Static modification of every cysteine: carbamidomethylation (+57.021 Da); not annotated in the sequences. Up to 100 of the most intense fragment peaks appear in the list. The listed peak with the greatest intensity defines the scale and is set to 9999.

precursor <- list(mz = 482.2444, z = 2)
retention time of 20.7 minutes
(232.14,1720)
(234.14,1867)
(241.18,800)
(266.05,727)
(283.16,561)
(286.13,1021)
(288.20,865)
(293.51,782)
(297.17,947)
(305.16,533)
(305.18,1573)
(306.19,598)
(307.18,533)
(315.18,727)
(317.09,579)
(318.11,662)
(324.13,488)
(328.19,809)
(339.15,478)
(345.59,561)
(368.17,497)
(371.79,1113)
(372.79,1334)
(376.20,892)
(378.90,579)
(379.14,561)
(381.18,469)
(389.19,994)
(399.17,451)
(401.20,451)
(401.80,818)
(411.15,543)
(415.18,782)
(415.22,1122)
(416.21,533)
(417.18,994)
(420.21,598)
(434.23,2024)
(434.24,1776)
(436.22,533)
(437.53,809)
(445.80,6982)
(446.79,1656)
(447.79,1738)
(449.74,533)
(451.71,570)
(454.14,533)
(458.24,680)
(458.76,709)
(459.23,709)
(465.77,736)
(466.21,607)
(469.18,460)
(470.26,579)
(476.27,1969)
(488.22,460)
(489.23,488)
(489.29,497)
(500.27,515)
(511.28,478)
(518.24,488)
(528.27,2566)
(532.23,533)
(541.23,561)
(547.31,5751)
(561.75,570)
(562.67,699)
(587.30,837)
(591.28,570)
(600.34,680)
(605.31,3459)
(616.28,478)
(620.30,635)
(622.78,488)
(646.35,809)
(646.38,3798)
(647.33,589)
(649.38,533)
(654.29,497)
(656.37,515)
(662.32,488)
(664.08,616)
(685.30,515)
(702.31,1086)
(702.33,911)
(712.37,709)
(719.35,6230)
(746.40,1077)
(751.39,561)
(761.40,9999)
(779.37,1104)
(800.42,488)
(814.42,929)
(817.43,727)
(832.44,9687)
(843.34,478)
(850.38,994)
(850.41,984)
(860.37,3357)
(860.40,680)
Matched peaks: {"y2 +SK": 234.14, "y3 +A": 305.18, "y4 +E": 434.23, "y5 +I": 547.31, "y6 +V": 646.38, "y7 +D": 761.40, "y8 +A": 832.44, "b3 +MAD": 318.11, "b4 +V": 417.18, "y6-NH3 2+": 315.18, "b4-H2O": 399.17, "a4": 389.19, "int DVI": 328.19, "int IEAS": 401.20}
Potential peptides:
- MADVIEASK (high)
PTMs: none
Elemental formula: C40H70N10O15S
Share of listed intensity explained: 33%
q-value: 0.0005
Taxon: Caulobacter vibrioides
Observed mass: 962.474 Da

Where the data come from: The sample was sourced from Caulobacter vibrioides NA1000. Sample conditions: strain: NA1000; medium: PYE. Enzymatic digestion was performed using trypsin. These spectra were measured on timsTOF Pro.